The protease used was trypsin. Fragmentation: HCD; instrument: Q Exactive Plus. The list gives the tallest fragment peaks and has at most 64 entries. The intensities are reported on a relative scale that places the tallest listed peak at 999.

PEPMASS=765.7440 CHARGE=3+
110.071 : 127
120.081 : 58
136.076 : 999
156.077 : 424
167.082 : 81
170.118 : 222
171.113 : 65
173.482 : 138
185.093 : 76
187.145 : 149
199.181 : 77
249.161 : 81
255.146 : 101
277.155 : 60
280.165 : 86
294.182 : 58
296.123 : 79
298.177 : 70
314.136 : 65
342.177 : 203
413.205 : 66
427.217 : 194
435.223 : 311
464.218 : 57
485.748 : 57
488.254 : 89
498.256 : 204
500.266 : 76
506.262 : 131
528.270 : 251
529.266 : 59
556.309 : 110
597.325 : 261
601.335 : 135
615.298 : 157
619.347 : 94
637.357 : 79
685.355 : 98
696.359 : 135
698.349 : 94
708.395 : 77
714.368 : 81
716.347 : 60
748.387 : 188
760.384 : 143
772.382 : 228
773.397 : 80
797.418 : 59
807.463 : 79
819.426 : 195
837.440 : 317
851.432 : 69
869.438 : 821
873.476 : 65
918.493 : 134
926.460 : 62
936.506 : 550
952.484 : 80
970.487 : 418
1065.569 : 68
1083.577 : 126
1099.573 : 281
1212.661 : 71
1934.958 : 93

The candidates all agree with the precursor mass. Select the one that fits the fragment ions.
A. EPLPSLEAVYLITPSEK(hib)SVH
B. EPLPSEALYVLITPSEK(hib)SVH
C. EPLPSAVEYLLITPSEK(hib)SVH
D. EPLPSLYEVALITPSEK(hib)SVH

Option A: EPLPSLEAVYLITPSEK(hib)SVH. Tally of matched b and y ions: 16 for A, 14 for B, 13 for C and 14 for D.

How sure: 90%
Ions assigned:
136.076	imm(Y)
869.438	y7
936.506	b9
156.077	y1
970.487	y8
837.440	b8
435.223	y7(2+)
1099.573	b10
597.325	PSLEAV internal
528.270	PSEK(hib) internal
772.382	y6
498.256	PSLEA internal
342.177	y3
819.426	b8-H2O
427.217	PSLE internal
748.387	b7-H2O
615.298	PSEK(hib)S internal
918.493	b9-H2O
506.262	b5-H2O
110.071	imm(H)
1083.577	y9
556.309	y4
255.146	y2
685.355	y5
619.347	b6-H2O
280.165	LPS-H2O internal
714.368	PSEK(hib)SV internal
249.161	YL-CO internal
167.082	PS-H2O internal
952.484	y8-H2O
296.123	PSE-H2O internal
637.357	b6
185.093	PS internal
1212.661	b11
298.177	LPS internal
851.432	y7-H2O
1065.569	y9-H2O
171.113	AV internal
314.136	PSE internal
277.155	YL internal
485.748	y8(2+)